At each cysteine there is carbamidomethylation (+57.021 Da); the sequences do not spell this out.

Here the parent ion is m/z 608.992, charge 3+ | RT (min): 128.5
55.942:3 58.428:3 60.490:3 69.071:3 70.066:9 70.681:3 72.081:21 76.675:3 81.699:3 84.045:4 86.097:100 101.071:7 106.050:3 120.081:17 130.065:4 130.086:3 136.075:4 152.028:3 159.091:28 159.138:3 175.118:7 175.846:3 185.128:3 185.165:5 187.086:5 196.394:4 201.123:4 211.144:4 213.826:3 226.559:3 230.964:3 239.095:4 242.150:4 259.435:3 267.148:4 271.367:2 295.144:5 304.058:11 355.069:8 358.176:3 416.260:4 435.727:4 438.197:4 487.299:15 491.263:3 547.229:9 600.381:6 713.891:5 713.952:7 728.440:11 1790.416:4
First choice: SPQEAADVWIQLAQLR - probable
Monoisotopic mass: 1823.9530 Da
Matched intensity: 57%
Cleavages seen: 5 of 15
Taxon: Cryptococcus neoformans
Neutral mass: 1823.954 Da
Stretches of unproven order: S1-I10, Q14-L15
Peak annotations: 70.066 imm. P | 72.081 imm. V | 84.045 imm. E-H2O | 86.097 imm. L/I | 101.071 imm. Q | 159.091 imm. W | 175.118 y1 | 185.128 internal LA | 242.150 internal IQ | 416.260 y3 | 487.299 y4 | 600.381 y5 | 728.440 y6

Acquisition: The specimen is from Cryptococcus neoformans VNI. Sample details: strain: clinical isolate 2807 (VNI); material: cytoplasmic protein extract of yeast cells; medium: minimal medium. The peptides come from proteins digested with trypsin. Recorded on Q Exactive HF.